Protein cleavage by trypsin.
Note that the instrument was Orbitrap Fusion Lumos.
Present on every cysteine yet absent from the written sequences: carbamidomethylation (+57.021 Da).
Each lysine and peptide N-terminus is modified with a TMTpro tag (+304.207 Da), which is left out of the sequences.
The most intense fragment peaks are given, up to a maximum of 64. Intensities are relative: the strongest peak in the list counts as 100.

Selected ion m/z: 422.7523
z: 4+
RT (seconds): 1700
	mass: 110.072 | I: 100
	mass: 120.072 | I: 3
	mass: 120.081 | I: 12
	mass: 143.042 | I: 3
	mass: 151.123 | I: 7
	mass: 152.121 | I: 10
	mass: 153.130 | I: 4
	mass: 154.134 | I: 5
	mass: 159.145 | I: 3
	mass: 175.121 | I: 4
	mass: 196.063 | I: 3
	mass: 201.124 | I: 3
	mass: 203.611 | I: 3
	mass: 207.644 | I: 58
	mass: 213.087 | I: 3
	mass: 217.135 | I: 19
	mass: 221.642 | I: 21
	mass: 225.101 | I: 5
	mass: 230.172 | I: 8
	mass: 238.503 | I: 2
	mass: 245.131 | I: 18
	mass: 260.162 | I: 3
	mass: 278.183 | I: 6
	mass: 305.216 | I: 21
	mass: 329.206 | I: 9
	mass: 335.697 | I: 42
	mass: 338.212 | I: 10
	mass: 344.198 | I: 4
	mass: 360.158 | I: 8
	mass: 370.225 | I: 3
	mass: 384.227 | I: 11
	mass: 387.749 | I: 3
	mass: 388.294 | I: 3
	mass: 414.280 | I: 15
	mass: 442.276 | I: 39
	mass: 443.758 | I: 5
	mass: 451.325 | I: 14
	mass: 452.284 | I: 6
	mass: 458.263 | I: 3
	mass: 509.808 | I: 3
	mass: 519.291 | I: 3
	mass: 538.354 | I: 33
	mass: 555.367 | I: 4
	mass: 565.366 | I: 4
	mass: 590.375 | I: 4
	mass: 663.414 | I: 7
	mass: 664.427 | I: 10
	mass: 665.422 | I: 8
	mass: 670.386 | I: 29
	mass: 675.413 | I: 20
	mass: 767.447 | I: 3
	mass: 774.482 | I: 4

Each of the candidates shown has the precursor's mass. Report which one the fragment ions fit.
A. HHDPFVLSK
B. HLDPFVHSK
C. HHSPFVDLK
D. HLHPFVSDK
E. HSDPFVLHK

Candidate B. b and y ions that find a matching peak: 4 for A, 15 for B, 3 for C, 5 for D and 3 for E.

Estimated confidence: 99%
Fragment assignments:
451.33	y1
538.35	y2
675.41	y3
338.21	y3(2+)
774.48	y4
387.75	y4(2+)
509.81	y6(2+)
442.28	b1
221.64	b1(2+)
555.37	b2
278.18	b2(2+)
670.39	b3
335.70	b3(2+)
767.45	b4
384.23	b4(2+)
329.21	y3-H2O(2+)
452.28	y5-H2O(2+)
414.28	a1
213.09	internal DP
217.14	internal PF-CO
225.10	internal HS
245.13	internal PF
344.20	internal PFV
360.16	internal DPF
110.07	imm. H
120.08	imm. F
305.22	cleaved tag